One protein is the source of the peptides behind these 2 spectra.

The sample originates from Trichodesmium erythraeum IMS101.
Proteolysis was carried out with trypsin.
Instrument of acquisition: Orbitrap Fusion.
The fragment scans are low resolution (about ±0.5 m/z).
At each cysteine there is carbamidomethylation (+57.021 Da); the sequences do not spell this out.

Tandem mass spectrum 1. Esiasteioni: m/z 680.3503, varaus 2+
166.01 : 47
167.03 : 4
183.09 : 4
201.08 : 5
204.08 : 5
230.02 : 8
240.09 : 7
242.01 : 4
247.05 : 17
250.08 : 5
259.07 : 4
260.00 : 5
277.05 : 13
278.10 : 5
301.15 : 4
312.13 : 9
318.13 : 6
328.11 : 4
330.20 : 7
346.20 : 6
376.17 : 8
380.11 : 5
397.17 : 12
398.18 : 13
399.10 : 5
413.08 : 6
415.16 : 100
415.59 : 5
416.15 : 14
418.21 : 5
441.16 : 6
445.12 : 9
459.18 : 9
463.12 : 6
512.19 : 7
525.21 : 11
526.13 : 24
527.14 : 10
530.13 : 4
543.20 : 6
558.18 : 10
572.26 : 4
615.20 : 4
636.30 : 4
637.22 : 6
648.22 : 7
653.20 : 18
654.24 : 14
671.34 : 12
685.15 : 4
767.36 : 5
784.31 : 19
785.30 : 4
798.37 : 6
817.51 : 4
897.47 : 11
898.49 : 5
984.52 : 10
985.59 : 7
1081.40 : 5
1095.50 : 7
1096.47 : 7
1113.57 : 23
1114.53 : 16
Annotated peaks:
204.08,y2 +GK
318.13,y3 +N
415.16,y4 +P
543.20,y5 +Q
784.31,y7 +IQ
897.47,y8 +L
984.52,y9 +S
1113.57,y10 +E
247.05,b2 +VM(+15.99)
376.17,b3 +E
463.12,b4 +S
817.51,b7 +LIQ
301.15,y3-NH3
397.17,y4-H2O
398.18,y4-NH3
525.21,y5-H2O
526.13,y5-NH3
767.36,y7-NH3
1095.50,y10-H2O
445.12,b4-H2O
558.18,b5-H2O
399.10,y4-NH3 M+1
527.14,y5-NH3 M+1
785.30,y7 M+1
898.49,y8 M+1
985.59,y9 M+1
1114.53,y10 M+1
Candidates, best first:
#1 VM(+15.99)ESLIQQPNGK (confidence 99%)

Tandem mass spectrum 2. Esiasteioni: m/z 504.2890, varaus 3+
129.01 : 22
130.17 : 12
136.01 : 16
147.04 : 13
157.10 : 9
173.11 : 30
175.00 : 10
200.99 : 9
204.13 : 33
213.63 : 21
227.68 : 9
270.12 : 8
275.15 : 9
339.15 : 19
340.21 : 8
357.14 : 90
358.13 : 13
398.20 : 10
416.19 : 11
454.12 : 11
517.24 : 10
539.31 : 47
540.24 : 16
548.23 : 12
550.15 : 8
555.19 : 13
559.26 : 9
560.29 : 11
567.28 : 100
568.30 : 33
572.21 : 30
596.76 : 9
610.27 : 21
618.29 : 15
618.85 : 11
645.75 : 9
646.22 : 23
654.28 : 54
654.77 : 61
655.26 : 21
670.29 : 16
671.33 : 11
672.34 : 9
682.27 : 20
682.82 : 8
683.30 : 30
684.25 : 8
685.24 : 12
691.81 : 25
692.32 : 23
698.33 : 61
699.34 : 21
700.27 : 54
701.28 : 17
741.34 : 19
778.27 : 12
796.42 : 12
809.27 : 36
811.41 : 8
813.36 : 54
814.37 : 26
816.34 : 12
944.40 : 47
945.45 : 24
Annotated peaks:
147.04,y1 +K
204.13,y2 +G
416.19,y4 +PD
572.21,y5 +R
700.27,y6 +Q
813.36,y7 +I
944.40,y8 +M
270.12,b2 +RI
357.14,b3 +S
454.12,b4 +P
227.68,b4^2
567.28,b5 +I
698.33,b6 +M
811.41,b7 +I
548.23,b9^2 +QR
596.76,b10^2 +P
654.77,b11^2 +D
682.82,b12^2 +G
555.19,y5-NH3
339.15,b3-H2O
129.01,a1 or y1-H2O
539.31,b9-H2O^2 or a5
358.13,b3 M+1
568.30,b5 M+1
699.34,b6 M+1
701.28,y6 M+1
814.37,y7 M+1
945.45,y8 M+1
Candidates, best first:
#1 RISPIMIQRPDGK (confidence 99%)

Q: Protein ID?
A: Carboxysome assembly protein CcmM (Tery_3849, Q10XY3).

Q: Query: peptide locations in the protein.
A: RISPIMIQRPDGK (302-314), VMESLIQQPNGK (536-547).

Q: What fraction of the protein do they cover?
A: Residue count: 25 covered of 672 total (4%).